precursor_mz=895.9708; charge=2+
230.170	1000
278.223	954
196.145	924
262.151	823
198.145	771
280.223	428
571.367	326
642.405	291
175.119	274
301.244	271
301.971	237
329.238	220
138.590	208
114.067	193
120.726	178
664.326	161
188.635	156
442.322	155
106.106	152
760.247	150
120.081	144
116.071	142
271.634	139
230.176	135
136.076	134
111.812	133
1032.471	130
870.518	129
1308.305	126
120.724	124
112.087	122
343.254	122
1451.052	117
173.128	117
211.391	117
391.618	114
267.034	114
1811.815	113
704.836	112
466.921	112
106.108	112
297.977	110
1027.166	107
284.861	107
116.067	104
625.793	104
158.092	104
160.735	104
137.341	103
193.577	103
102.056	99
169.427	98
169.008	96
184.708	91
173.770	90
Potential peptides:
* [TMT6plex]-VLEAVEAADSISDSR [99%]
Mods: a TMT 6/10/11-plex tag on the N-terminus
Calculated monoisotopic mass: 1789.9261 Da
Precursor error: +0.5 ppm
Share of listed intensity explained: 34%
Backbone bonds with an ion: 8 of 14
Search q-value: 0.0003
Protein match: Acetyl-CoA carboxylase, isoform A (Acc, A1Z784)
Residues: 1389-1403
Species: Drosophila melanogaster
Precursor neutral mass: 1789.927 Da
Marked peaks:
| m/z | ion |
|---|---|
| 230.17 | cleaved tag |
| 262.15 | y2 |
| 571.37 | b3 |
| 642.41 | b4 |
| 175.12 | y1 |
| 301.24 | a1 |
| 329.24 | b1 |
| 664.33 | y6 |
| 442.32 | b2 |
| 1032.47 | y10-H2O |
| 870.52 | b6 |
| 112.09 | immonium R-NH3 |
| 158.09 | y1-NH3 |
| 102.06 | immonium E |

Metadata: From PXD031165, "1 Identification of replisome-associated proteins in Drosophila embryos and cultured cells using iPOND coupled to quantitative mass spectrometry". The sample derives from Drosophila melanogaster. Recorded for this sample: material: whole embryos; time: 3-5 h after egg laying (post-MZT); extract: iPOND streptavidin pull-down of EdU-labelled nascent chromatin; multiplexed conditions: EdU pulse and thymidine chase replicates. Proteins were digested with trypsin. Precursor fragmentation: HCD.